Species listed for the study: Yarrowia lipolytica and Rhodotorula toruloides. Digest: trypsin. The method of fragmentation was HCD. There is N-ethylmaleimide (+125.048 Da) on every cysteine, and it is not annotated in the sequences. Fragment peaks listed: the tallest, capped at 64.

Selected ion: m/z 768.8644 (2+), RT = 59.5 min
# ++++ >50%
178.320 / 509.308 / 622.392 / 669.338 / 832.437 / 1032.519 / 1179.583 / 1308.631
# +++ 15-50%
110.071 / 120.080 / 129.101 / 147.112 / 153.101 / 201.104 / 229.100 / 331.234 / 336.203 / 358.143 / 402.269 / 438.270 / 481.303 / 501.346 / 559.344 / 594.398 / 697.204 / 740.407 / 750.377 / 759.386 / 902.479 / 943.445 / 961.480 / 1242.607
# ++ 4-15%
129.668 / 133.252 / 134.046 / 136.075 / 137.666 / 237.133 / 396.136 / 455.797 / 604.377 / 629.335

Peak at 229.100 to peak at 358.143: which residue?
It works out to 129.043, which fits glutamate (E) (residue mass 129.043).

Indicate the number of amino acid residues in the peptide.
14 residues.

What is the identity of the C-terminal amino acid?
K (lysine).

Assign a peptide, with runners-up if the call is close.
* PMEFAEGTDVELAK (prob. 0.99)

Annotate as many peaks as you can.
120.080 imm. F, 129.101 y1-H2O, 147.112 y1, 201.104 a2, 229.100 b2, 331.234 y3, 358.143 b3, 559.344 y5, 832.437 y8, 961.480 y9, 1032.519 y10, 1179.583 y11, 1308.631 y12

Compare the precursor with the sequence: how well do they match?
The error is -2.3 ppm, given a calculated m/z of 768.8662.

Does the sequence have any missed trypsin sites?
Zero missed sites.

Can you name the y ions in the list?
y1, y3, y5, y8, y9, y10, y11 and y12.

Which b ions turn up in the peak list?
b2 and b3.